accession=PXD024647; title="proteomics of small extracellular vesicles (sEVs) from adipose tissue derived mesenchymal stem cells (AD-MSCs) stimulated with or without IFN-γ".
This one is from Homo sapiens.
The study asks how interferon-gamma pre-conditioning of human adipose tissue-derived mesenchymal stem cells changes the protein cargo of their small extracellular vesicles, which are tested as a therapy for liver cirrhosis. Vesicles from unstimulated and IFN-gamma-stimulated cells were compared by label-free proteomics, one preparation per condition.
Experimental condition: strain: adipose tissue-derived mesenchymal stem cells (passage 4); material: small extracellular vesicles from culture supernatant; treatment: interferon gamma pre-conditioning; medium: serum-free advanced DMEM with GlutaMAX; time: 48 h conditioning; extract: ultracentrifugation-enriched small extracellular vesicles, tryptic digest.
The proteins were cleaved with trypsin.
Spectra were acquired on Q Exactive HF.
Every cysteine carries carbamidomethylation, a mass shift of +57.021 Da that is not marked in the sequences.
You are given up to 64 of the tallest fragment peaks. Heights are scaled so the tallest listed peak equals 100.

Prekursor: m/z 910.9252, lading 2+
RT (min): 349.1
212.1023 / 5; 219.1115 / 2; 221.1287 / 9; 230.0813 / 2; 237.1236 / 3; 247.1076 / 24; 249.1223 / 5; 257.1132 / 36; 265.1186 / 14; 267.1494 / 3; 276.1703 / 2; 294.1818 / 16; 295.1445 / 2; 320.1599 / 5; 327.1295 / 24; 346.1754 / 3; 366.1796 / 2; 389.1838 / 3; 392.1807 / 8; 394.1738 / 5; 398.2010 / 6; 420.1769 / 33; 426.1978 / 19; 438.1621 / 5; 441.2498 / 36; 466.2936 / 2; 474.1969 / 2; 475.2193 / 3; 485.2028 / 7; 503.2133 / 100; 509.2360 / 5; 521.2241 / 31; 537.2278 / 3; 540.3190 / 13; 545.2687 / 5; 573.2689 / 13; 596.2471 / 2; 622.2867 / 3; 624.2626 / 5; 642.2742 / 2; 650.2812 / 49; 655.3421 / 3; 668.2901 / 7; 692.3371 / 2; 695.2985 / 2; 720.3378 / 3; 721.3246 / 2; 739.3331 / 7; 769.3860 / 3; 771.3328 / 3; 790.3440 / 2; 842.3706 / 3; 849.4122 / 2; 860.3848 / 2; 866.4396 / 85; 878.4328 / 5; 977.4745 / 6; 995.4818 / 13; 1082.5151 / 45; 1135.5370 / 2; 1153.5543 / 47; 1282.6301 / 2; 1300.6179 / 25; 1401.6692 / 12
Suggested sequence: [+27.9949]-EVYTFASEPNDVFFK
Confidence: high
Formula: C86H117N17O27
Calculated mass: 1819.8305 Da
Precursor mass error: +2.9 ppm
Explained intensity: 90%
Bonds covered: 12 of 14
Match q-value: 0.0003
Species: Homo sapiens
Observed mass: 1819.836 Da
Order not shown by the fragments: E1-V2, F14-K15
Peaks accounted for: 294.1818 y2; 441.2498 y3; 540.3190 y4; 655.3421 y5; 769.3860 y6; 866.4396 y7; 995.4818 y8; 1082.5151 y9; 1153.5543 y10; 1300.6179 y11; 1401.6692 y12; 257.1132 b2; 420.1769 b3; 521.2241 b4; 668.2901 b5; 739.3331 b6; 276.1703 y2-H2O; 849.4122 y7-NH3; 977.4745 y8-H2O; 1135.5370 y10-H2O; 692.3371 y12-H2O^2+; 503.2133 b4-H2O; 650.2812 b5-H2O; 721.3246 b6-H2O; 392.1807 a3; 212.1023 int(PN); 219.1115 int(FA); 221.1287 int(TF-CO); 237.1236 int(YT-CO); 247.1076 int(YT-H2O); 249.1223 int(TF); 265.1186 int(YT); 267.1494 int(FF-CO); 295.1445 int(FF); 320.1599 int(TFA); 327.1295 int(PND); 426.1978 int(PNDV); 509.2360 int(DVFF); 573.2689 int(PNDVF); 720.3378 int(PNDVFF)